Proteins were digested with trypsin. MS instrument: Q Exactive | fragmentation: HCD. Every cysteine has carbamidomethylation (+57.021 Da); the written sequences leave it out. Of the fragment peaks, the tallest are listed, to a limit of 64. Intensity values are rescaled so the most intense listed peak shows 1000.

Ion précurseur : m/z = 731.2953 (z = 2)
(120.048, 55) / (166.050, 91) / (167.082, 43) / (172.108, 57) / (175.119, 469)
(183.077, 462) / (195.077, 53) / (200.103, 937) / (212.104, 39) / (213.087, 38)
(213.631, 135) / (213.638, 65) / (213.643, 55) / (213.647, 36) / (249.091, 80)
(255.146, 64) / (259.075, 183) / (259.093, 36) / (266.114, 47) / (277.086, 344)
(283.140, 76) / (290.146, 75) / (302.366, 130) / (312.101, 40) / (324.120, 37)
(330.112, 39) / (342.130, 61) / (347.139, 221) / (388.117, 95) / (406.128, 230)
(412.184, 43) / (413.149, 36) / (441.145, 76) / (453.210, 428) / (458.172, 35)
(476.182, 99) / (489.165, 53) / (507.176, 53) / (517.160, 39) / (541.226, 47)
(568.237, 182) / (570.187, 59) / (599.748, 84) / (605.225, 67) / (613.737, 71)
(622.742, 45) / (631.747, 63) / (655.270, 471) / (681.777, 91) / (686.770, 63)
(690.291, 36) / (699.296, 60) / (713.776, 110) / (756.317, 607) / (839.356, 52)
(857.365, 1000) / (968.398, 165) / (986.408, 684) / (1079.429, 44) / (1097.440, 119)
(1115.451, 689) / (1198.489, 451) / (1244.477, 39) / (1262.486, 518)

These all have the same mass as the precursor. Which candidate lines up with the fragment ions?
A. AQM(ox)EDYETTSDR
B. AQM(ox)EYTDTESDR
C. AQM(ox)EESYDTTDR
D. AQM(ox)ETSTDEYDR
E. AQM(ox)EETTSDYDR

E (AQM(ox)EETTSDYDR). Count the b and y ions that match: 9 for A, 9 for B, 11 for C, 10 for D and 15 for E.

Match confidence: very strong
Matched peaks: 172.11: a2, 175.12: y1, 183.08: b2-NH3, 200.10: b2, 249.09: int(M(ox)E-CO), 259.08: int(M(ox)E-H2O), 259.09: int(EE), 277.09: int(M(ox)E), 283.14: b3-CH4SO, 290.15: y2, 330.11: b3-NH3, 347.14: b3, 388.12: int(M(ox)EE-H2O), 406.13: int(M(ox)EE), 412.18: b4-CH4SO, 453.21: y3, 458.17: b4-H2O, 476.18: b4, 507.18: int(M(ox)EET), 541.23: b5-CH4SO, 568.24: y4, 599.75: y10-CH4SO²⁺, 605.23: b5, 622.74: y10-H2O²⁺, 631.75: y10²⁺, 655.27: y5, 686.77: y11-H2O²⁺, 699.30: precursor-CH4SO²⁺, 756.32: y6, 839.36: y7-H2O, 857.37: y7, 968.40: y8-H2O, 986.41: y8, 1097.44: y9-H2O, 1115.45: y9, 1198.49: y10-CH4SO, 1244.48: y10-H2O, 1262.49: y10